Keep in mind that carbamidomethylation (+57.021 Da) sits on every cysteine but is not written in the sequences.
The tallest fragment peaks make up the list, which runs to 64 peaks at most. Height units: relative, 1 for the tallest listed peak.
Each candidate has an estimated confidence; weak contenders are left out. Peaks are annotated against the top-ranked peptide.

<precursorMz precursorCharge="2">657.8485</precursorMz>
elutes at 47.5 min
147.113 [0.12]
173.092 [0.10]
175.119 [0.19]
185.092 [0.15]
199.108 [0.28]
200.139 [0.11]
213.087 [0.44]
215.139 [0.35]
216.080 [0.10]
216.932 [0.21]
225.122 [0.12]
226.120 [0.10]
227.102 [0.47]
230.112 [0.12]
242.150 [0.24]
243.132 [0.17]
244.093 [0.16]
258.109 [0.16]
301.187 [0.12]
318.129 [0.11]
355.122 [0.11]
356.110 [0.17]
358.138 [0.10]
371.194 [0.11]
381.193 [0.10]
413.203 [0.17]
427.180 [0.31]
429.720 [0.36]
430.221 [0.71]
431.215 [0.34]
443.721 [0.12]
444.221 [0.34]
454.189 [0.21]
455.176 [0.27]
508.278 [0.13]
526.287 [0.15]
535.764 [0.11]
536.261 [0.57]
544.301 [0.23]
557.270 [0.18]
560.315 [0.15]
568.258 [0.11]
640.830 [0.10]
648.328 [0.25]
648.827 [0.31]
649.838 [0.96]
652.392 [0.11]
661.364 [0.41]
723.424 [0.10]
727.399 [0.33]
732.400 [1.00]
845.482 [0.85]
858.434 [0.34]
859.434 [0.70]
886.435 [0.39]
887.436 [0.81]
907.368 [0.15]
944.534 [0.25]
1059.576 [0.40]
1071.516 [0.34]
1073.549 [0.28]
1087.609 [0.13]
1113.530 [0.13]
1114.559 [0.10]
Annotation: {"y(1)": 147.113, "y(9)": 1073.549, "b(2)": 242.150, "b(3)": 371.194, "b(2)-NH3": 225.122, "b(5)-NH3": 568.258}
First choice: LQEVDLEVQNK - 0.90
Modified residues: none; Chemical formula: C56H95N15O21; Calculated mass: 1313.6827 Da; Error: -0.2 ppm; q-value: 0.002; Measured neutral mass: 1313.682 Da; Residues the ladder does not order: L1-Q2, V4-N10
Looks chimeric with: QEDVIATANLSR/2 at m/z 658.84, with y(1) 175.119, b(2) 258.109, y(5) 560.315, y(6) 661.364, y(7) 732.400, y(8) 845.482, y(10) 1059.576

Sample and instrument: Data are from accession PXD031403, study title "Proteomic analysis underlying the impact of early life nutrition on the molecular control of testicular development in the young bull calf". The analysed material came from Bos taurus. Experimental condition: material: testes parenchyma. Proteins were cut into peptides with trypsin. Data were collected with HCD fragmentation on Q Exactive.